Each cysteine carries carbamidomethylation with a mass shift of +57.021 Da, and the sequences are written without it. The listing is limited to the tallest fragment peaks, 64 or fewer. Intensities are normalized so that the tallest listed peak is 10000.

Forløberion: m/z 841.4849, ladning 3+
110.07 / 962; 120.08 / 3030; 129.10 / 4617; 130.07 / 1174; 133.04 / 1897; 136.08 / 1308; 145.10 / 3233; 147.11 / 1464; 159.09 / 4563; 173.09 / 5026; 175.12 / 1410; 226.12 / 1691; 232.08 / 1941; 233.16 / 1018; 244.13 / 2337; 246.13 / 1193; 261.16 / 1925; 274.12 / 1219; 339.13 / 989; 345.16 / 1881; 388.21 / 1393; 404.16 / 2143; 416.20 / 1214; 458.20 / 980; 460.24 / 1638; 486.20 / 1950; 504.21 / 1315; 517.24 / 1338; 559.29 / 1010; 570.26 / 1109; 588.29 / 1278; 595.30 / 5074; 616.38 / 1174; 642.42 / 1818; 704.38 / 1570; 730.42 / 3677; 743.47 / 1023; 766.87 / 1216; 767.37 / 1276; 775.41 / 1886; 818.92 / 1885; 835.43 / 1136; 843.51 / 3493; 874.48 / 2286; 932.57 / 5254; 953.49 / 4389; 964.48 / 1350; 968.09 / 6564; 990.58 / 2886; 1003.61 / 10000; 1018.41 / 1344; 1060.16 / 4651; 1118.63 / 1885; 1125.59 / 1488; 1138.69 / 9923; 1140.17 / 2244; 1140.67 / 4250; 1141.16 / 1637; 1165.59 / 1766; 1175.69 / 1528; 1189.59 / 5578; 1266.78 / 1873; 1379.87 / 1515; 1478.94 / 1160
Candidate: TAACLAAGNTIVLKPAQVTPLTALK [almost certain]
Modified residues: only the fixed ones
Molecular formula: C112H196N30O33S
Calculated monoisotopic mass: 2521.4302 Da
Bonds covered: 13 of 24
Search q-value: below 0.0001
Precursor neutral mass: 2521.433 Da
Order not shown by the fragments: T1-A2, G8-I11, P15-V18, P20-L24
Identified fragments:
ion	m/z
y1-H2O	129.10
immonium C(cam)	133.04
a2	145.10
y1	147.11
b2	173.09
b3-H2O	226.12
internal-AC	232.08
b3	244.13
internal-CL-CO	246.13
internal-CL	274.12
internal-ACL	345.16
b4	404.16
internal-AACL	416.20
b5	517.24
b6	588.29
y6	642.42
y7	743.47
y18 2+	932.57
y19 2+	968.09
y20 2+	1003.61
y21 2+	1060.16
b12-H2O	1125.59
y11	1138.69
y22 2+	1140.17
y22 2+ M+1	1140.67
y23 2+	1175.69
y12	1266.78
y13	1379.87
y14	1478.94

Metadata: This sample is of Scophthalmus maximus origin. Protease for the digest: trypsin. Tandem mass spectra were obtained on Q Exactive HF by means of HCD fragmentation.